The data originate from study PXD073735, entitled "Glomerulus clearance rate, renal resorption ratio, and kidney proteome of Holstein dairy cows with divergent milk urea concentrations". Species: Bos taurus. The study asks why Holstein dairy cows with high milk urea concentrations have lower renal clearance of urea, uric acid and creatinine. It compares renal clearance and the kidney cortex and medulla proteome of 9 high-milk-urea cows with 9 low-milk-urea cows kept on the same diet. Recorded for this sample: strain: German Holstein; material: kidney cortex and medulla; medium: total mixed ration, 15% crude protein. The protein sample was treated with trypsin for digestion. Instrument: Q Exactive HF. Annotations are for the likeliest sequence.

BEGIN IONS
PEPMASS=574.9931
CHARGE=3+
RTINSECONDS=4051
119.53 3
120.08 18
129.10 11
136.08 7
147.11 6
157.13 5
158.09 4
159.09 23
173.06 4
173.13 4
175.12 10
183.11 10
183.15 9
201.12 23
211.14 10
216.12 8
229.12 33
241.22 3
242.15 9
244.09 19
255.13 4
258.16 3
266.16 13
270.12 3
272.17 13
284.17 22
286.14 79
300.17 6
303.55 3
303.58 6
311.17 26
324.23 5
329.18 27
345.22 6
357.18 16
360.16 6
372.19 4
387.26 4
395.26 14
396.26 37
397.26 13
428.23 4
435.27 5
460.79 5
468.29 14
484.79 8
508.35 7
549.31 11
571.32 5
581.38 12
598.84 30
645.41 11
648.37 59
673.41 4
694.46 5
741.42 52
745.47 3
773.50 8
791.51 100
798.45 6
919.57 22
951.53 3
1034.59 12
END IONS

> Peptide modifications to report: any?
No, none to report.

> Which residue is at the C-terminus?
R, arginine.

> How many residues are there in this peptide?
15 residues long.

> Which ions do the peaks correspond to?
y1+ +R (175.12); y3+ +GL (345.22); y5+ +PE (571.32); y8++ +QLR (484.79); y9++ +E (549.31); y10++ +V (598.84); y11++ +V (648.37); y12++ +W (741.42); b3+ +GAL (242.15); b4+ +W (428.23); y1-NH3+ (158.09); y8-NH3+ (951.53); VEQ internal (357.18); imm W (159.09)

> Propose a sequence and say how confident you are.
  GALWVVEQLRPEGLR (99%)

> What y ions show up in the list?
y1, y3, y5, y8, y9, y10, y11 and y12.